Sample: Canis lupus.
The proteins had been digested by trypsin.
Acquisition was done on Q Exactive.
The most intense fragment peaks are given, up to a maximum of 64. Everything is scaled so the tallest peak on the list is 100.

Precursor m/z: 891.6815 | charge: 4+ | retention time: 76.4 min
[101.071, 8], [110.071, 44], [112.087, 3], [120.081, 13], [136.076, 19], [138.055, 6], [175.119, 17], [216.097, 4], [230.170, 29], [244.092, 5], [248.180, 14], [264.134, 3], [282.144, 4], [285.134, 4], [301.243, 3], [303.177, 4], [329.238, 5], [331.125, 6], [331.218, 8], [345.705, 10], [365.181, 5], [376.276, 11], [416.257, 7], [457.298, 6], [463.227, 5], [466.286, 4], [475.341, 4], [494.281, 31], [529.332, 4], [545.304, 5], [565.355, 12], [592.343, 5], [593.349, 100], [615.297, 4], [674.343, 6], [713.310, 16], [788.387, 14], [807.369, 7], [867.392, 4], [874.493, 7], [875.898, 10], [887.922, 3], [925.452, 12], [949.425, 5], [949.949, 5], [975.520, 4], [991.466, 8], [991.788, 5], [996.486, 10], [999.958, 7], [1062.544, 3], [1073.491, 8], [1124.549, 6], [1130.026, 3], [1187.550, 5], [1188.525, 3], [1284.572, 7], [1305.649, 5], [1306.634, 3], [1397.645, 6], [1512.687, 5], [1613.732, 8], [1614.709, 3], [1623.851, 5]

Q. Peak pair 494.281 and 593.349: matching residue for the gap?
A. A residue mass of 99.068, that of valine (V), matches the observed gap of 99.068.

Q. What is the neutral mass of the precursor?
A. Neutral mass: 3562.697 Da; formula: (m/z − 1.00728) × 4.

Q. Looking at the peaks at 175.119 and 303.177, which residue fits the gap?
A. Gap 128.058: glutamine (Q), residue mass 128.059.

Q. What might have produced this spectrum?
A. [+229.1629]-TYVPPSTSQDLFTFHTDLC[+57.0215]QAHNEELQR, 0.99

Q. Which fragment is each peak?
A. Q immonium at 101.07 | H immonium at 110.07 | R-NH3 immonium at 112.09 | F immonium at 120.08 | Y immonium at 136.08 | y1 at 175.12 | internal SQ at 216.10 | tag ion at 230.17 | internal QD at 244.09 | internal PPS-H2O at 264.13 | internal PPS at 282.14 | internal FH at 285.13 | y2 at 303.18 | internal SQD at 331.13 | b1 at 331.22 | y3 at 416.26 | y7++ at 463.23 | a2 at 466.29 | b2 at 494.28 | y4 at 545.30 | a3 at 565.36 | b3 at 593.35 | y5 at 674.34 | y6 at 788.39 | y13++ at 807.37 | y14-NH3++ at 867.39 | b6 at 874.49 | y14++ at 875.90 | y7 at 925.45 | y15++ at 949.43 | y8 at 996.49 | y16++ at 999.96 | y17++ at 1073.49 | y9 at 1124.55 | y18++ at 1130.03 | y19++ at 1187.55 | y10 at 1284.57 | b10 at 1305.65 | y11 at 1397.65 | y12 at 1512.69 | y13 at 1613.73